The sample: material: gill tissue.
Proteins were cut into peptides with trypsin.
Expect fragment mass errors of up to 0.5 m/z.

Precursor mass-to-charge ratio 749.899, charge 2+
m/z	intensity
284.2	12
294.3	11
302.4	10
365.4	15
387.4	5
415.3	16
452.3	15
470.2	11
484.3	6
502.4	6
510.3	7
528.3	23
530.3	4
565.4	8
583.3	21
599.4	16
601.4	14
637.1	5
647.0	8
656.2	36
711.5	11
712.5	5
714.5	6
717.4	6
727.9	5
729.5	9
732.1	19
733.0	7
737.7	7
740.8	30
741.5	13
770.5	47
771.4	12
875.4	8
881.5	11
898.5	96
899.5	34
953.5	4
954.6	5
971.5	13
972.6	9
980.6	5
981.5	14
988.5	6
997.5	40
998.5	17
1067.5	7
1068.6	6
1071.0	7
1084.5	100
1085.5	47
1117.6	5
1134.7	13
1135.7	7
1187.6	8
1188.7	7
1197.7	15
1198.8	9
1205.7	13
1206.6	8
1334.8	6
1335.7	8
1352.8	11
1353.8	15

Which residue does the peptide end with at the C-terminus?
Lysine (K).

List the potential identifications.
TSLLSVQNQYAFK, 99%

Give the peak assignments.
ion	m/z
y2	294.3
y3	365.4
y4	528.3
y6	770.5
y7	898.5
y8	997.5
y9	1084.5
y10	1197.7
y10^2+	599.4
y11^2+	656.2
b3	302.4
b4	415.3
b5	502.4
b6	601.4
b7	729.5
b9	971.5
b10	1134.7
b11	1205.7
b12	1352.8
y4-H2O	510.3
y7-NH3	881.5
y8-NH3	980.6
y9-NH3	1067.5
y11-H2O^2+	647.0
b3-H2O	284.2
b5-H2O	484.3
b6-H2O	583.3
b7-H2O	711.5
b9-H2O	953.5
b9-NH3	954.6
b10-NH3	1117.6
b11-H2O	1187.6
b12-H2O	1334.8
b12-NH3	1335.7
a4	387.4
p-H2O^2+	740.8
y6 isotope	771.4
y7 isotope	899.5
b9 isotope	972.6
y8 isotope	998.5
y9-NH3 isotope	1068.6
y9 isotope	1085.5
b10 isotope	1135.7
y10 isotope	1198.8
b11 isotope	1206.6

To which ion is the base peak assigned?
m/z 1084.5 is labelled y9, which refers to the last 9 residues (SVQNQYAFK), charge 1+.

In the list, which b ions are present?
b3, b4, b5, b6, b7, b9, b10, b11 and b12.